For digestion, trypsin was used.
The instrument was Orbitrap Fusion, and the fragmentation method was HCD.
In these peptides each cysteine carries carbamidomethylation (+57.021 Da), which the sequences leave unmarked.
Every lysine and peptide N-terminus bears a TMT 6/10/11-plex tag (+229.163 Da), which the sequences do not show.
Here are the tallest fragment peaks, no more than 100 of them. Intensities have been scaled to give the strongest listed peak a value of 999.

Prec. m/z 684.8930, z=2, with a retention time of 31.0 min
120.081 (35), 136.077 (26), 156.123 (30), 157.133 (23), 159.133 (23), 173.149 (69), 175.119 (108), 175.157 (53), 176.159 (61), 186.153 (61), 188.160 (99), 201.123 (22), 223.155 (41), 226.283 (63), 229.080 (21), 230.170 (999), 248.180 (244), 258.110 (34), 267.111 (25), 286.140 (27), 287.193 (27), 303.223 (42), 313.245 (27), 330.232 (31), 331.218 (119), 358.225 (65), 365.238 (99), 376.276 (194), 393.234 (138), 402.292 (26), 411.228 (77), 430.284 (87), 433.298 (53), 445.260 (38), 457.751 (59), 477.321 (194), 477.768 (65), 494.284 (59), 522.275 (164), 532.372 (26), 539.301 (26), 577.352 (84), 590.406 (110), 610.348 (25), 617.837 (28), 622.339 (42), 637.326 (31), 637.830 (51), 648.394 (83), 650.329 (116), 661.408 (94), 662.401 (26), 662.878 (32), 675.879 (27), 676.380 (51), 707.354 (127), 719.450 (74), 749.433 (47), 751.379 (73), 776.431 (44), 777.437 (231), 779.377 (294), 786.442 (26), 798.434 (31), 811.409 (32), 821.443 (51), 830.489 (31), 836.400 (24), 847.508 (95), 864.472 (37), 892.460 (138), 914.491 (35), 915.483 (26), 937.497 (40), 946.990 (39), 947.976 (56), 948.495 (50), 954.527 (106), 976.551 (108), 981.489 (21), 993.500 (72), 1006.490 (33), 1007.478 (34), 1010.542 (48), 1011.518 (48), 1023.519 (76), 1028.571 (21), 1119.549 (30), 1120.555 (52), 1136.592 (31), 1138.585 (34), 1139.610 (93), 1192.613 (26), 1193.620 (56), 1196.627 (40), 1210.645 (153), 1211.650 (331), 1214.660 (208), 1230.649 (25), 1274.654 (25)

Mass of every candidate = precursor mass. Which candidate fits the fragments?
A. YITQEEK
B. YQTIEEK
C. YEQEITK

Option C. How many b and y ions does each candidate match? 5 for A, 6 for B and 12 for C.

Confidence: 99%
Labelled peaks: y1 +K at 376.28, y2 +T at 477.32, y3 +I at 590.41, y4 +E at 719.45, y5 +Q at 847.51, y6 +E at 976.55, b1 +Y at 393.23, b2 +E at 522.28, b3 +Q at 650.33, b4 +E at 779.38, b5 +I at 892.46, b6 +T at 993.50, y5-NH3 at 830.49, a1 at 365.24, a2 at 494.28, a3 at 622.34, a4 at 751.38, parent-H2O^2 at 675.88, parent-NH3^2 at 676.38, immonium Y at 136.08, cleaved tag at 230.17